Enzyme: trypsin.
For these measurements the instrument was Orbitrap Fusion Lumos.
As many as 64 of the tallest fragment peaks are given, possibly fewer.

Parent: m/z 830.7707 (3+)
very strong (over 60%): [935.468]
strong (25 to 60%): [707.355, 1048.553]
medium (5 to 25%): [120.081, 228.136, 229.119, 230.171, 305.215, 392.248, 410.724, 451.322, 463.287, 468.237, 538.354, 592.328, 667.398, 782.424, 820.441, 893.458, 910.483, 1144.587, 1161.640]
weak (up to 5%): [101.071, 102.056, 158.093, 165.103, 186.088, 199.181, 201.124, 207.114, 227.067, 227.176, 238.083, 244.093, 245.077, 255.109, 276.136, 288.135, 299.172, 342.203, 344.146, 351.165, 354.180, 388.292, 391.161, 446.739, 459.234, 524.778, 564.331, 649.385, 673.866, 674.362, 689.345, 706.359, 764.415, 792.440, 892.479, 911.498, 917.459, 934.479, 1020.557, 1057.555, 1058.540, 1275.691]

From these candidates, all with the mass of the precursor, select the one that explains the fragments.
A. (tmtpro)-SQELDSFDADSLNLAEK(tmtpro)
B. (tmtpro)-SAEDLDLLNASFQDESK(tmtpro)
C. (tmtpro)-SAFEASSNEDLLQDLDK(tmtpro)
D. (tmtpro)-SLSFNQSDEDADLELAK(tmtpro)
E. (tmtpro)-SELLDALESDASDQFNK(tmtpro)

Selected: B, (tmtpro)-SAEDLDLLNASFQDESK(tmtpro). Matched b and y ions stand at 2 for A, 17 for B, 3 for C, 2 for D and 2 for E.

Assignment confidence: very strong
Annotation: {"101.071": "immonium Q", "102.056": "immonium E", "120.081": "immonium F", "158.093": "int(NA-28)", "186.088": "int(NA)", "199.181": "int(LL-28)", "201.124": "int(DL-28)", "227.067": "int(ED-18)", "227.176": "int(LL)", "228.136": "int(LN)", "229.119": "int(DL)", "244.093": "int(QD)", "245.077": "int(ED)", "276.136": "int(FQ)", "299.172": "int(LNA)", "305.215": "tag ion", "342.203": "int(LDL)", "344.146": "int(DLD)", "391.161": "int(FQD)", "392.248": "b1", "446.739": "y5-18^2+", "451.322": "y1", "463.287": "b2", "538.354": "y2", "564.331": "a3", "592.328": "b3", "649.385": "y3-18", "667.398": "y3", "689.345": "b4-18", "707.355": "b4", "764.415": "y4-18", "782.424": "y4", "820.441": "b5", "892.479": "y13^2+", "893.458": "y5-17", "910.483": "y5", "917.459": "b6-18", "935.468": "b6", "1020.557": "a7", "1048.553": "b7", "1057.555": "y6", "1144.587": "y7", "1161.640": "b8", "1275.691": "b9"}